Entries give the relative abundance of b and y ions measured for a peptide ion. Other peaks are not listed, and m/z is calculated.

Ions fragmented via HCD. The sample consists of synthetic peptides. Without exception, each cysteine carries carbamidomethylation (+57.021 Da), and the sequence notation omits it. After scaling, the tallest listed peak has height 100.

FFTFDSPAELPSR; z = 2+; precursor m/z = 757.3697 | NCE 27
175.119, 4 = y1;
262.151, 2 = y2;
295.144, 54 = b2;
359.204, 56 = y3;
385.214, 6 = y7^2+;
396.192, 36 = b3;
428.730, 4 = y8^2+;
472.288, 31 = y4;
543.260, 1 = b4;
559.777, 2 = y10^2+;
610.301, 9 = y11^2+;
658.287, 7 = b5;
672.367, 7 = y6;
683.836, 3 = y12^2+;
745.319, 6 = b6;
769.420, 100 = y7;
842.372, 1 = b7;
856.452, 70 = y8;
913.409, 1 = b8;
971.479, 79 = y9;
1042.452, 4 = b9;
1118.548, 49 = y10;
1155.536, 4 = b10;
1219.595, 65 = y11;
1366.664, 2 = y12

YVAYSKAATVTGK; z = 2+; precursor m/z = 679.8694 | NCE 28
147.113, 6 = y1;
204.134, 17 = y2;
263.139, 49 = b2;
305.182, 21 = y3;
334.176, 38 = b3;
388.237, 2 = y8^2+;
404.250, 6 = y4;
431.753, 6 = y9^2+;
497.239, 4 = b4;
505.298, 7 = y5;
513.285, 21 = y10^2+;
548.803, 100 = y11^2+;
576.335, 10 = y6;
578.306, 1 = b11^2+;
584.271, 3 = b5;
598.338, 26 = y12^2+;
647.372, 22 = y7;
712.366, 2 = b6;
775.467, 15 = y8;
783.404, 4 = b7;
854.441, 4 = b8;
862.499, 38 = y9;
955.488, 4 = b9;
1025.563, 25 = y10;
1054.557, 5 = b10;
1096.600, 52 = y11;
1155.604, 3 = b11;
1195.668, 1 = y12;
1212.626, 1 = b12

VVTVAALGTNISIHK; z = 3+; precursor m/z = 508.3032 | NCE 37
147.113, 17 = y1;
199.144, 71 = b2;
284.172, 86 = y2;
300.192, 16 = b3;
397.256, 18 = y3;
406.735, 4 = y7^2+;
435.246, 8 = y8^2+;
470.297, 3 = b5;
484.288, 50 = y4;
491.788, 14 = y9^2+;
527.306, 5 = y10^2+;
541.334, 3 = b6;
562.825, 5 = y11^2+;
597.372, 21 = y5;
711.415, 22 = y6;
712.417, 5 = y14^2+;
812.462, 18 = y7;
869.484, 100 = y8;
982.568, 39 = y9;
1053.605, 19 = y10;
1124.642, 35 = y11